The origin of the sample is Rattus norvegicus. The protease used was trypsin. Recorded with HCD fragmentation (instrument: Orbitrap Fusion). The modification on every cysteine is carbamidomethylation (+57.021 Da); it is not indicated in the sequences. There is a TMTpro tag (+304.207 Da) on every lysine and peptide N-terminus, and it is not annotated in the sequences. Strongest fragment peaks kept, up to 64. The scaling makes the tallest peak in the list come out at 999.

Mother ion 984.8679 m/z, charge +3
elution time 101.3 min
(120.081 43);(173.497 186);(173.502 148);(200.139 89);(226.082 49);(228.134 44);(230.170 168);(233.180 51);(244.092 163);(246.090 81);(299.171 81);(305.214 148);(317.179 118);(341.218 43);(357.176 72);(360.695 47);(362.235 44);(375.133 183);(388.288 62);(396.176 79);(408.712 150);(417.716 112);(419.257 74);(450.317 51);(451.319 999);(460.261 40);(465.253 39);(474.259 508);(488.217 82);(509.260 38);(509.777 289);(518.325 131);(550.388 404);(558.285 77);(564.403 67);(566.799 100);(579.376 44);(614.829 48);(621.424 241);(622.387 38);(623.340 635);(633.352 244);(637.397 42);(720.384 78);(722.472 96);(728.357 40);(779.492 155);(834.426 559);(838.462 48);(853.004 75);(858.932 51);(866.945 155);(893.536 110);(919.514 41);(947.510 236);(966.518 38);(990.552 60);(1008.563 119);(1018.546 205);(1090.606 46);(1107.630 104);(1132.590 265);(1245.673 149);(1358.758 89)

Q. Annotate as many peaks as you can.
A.
- y1 +K, 451.319
- y2 +V, 550.388
- y3 +A, 621.424
- y4 +T, 722.472
- y5 +G, 779.492
- y6 +N, 893.536
- y7 +D, 1008.563
- y8 +V, 1107.630
- b1 +N, 419.257
- b2 +V, 518.325
- b3 +D, 633.352
- b4 +S, 720.384
- b5 +N, 834.426
- b6 +L, 947.510
- b7 +A, 1018.546
- b8 +N, 1132.590
- b9 +L, 1245.673
- b10 +I, 1358.758
- y7-H2O, 990.552
- y8-NH3, 1090.606
- a6, 919.514
- internal-NL-CO, 200.139
- internal-NE-H2O, 226.082
- internal-NL, 228.134
- internal-NE, 244.092
- internal-MN, 246.090
- internal-NLA, 299.171
- internal-NLI, 341.218
- internal-NEI, 357.176
- internal-MNE, 375.133
- internal-IMNE, 488.217
- tag ion, 305.214

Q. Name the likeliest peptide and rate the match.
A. NVDSNLANLIMNEIVDNGTAVK
Estimated probability: 99%
Not ruled out: n/a